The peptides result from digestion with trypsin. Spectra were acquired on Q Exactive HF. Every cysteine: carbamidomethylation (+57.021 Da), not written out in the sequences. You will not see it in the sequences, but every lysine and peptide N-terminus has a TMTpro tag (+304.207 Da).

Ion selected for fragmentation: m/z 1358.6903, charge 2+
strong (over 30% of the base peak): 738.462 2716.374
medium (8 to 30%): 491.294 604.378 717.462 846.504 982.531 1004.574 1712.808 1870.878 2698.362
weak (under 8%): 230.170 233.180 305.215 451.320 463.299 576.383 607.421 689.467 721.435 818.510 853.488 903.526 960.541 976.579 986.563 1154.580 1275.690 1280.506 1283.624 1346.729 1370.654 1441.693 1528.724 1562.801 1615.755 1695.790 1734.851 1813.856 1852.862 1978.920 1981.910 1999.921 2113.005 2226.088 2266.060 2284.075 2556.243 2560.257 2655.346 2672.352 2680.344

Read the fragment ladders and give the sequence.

Precursor m/z 1358.6903 at 2+ works out to 2715.366 Da neutral mass.

For the y series, read from the C-terminus and start from water plus a proton (19.018):
y1 451.320: +432.302 = K(+304.21)
y2 607.421: +156.101 = R
y3 738.462: +131.041 = M
y4 853.488: +115.026 = D
y5 982.531: +129.043 = E
y7 1154.580: +172.049 = possibly D + G
y8 1283.624: +129.044 = E
y9 1370.654: +87.030 = S
y10 1441.693: +71.039 = A
y11 1528.724: +87.031 = S
y12 1615.755: +87.031 = S
y13 1712.808: +97.053 = P
y14 1813.856: +101.048 = T
y15 1870.878: +57.022 = G
y16 1999.921: +129.043 = E
y17 2113.005: +113.084 = L/I
y18 2226.088: +113.083 = L/I
Interval from the last y ion to the full peptide (MH+): 490.29 = W with the terminal +304.21

b-ion series, N-terminus onward, starting at 1.007 (a proton):
b1 491.294: +490.287 = W with the terminal +304.21
b2 604.378: +113.084 = L/I
b3 717.462: +113.084 = L/I
b4 846.504: +129.042 = E
b5 903.526: +57.022 = G
b6 1004.574: +101.048 = T
b? 1275.690: +271.116 = possibly D + R
b? 1346.729: +71.039 = A
b? 1562.801: +216.072 = possibly D + T, or E + S
b? 1734.851: +172.050 = possibly D + G
b? 1978.920: +244.069 = possibly D + E, or M(+15.99) + P
b? 2266.060: +287.140 = possibly M + R, or T + W
Step from the final b ion to the whole peptide (MH+ - H2O): 432.30 = K(+304.21)

Together the steps give WLLEGTPSSASE[gap 172.050]EDMRK, with each open stretch written as its mass. Each L may be isoleucine.

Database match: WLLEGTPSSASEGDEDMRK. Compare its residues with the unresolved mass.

172.050 = GD (calculated 172.048)
Whole peptide: calculated 2715.367 Da, measured 2715.366.

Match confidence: very high, 99%
Peak annotations:
451.320 → y1 +K
607.421 → y2 +R
738.462 → y3 +M
853.488 → y4 +D
982.531 → y5 +E
1154.580 → y7 +GD
1283.624 → y8 +E
1370.654 → y9 +S
1441.693 → y10 +A
1528.724 → y11 +S
1615.755 → y12 +S
1712.808 → y13 +P
1813.856 → y14 +T
1870.878 → y15 +G
1999.921 → y16 +E
2113.005 → y17 +L
2226.088 → y18 +L
491.294 → b1 +W
604.378 → b2 +L
717.462 → b3 +L
846.504 → b4 +E
903.526 → b5 +G
1004.574 → b6 +T
1275.690 → b9 +PSS
1346.729 → b10 +A
1562.801 → b12 +SE
1734.851 → b14 +GD
1978.920 → b16 +ED
2266.060 → b18 +MR
721.435 → y3-NH3
1695.790 → y13-NH3
1852.862 → y15-H2O
1981.910 → y16-H2O
986.563 → b6-H2O
463.299 → a1
576.383 → a2
689.467 → a3
818.510 → a4
976.579 → a6
2716.374 → precursor
305.215 → whole tag